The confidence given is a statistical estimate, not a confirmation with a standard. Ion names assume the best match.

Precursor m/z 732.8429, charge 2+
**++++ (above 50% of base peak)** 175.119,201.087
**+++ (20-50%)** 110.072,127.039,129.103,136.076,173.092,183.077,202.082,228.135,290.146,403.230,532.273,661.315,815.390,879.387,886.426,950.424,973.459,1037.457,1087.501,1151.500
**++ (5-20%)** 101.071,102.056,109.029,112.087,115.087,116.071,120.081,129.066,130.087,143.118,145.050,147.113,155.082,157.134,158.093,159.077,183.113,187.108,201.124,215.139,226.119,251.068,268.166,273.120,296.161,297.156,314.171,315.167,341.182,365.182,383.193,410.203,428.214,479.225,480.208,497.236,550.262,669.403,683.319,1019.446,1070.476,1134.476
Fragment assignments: 102.06 = a1, 112.09 = imm(R-NH3), 158.09 = y1-NH3, 159.08 = int(SA), 173.09 = a2, 175.12 = y1, 183.08 = b2-H2O, 201.09 = b2, 202.08 = int(NS), 228.14 = int(LN), 273.12 = y2-NH3, 290.15 = y2, 296.16 = b3-H2O, 297.16 = int(LNS-H2O), 314.17 = b3, 315.17 = int(LNS), 403.23 = y3, 410.20 = b4-H2O, 428.21 = b4, 497.24 = b5-H2O, 532.27 = y4, 661.32 = y5, 815.39 = y7-CH4SO, 879.39 = y7, 886.43 = y8-CH4SO, 950.42 = y8, 973.46 = y9-CH4SO, 1019.45 = y9-H2O, 1037.46 = y9, 1087.50 = y10-CH4SO, 1134.48 = y10-NH3, 1151.50 = y10
Assignment: EALNSAM[+15.9949]AEELDR
Assignment confidence: 99%
PTMs: oxidation on M7
Calculated mass: 1463.6562 Da
Precursor error: +10.3 ppm
Cleavages seen: 10 of 12
Taxon: Saccharomyces cerevisiae
Observed mass: 1463.671 Da
Order not fixed by the main ion series: E1-A2, M7-A8

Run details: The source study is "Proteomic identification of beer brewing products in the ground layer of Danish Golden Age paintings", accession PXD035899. The sample: material: painting ground layer (canvas). Digestion: trypsin. These are HCD spectra acquired on Q Exactive HF.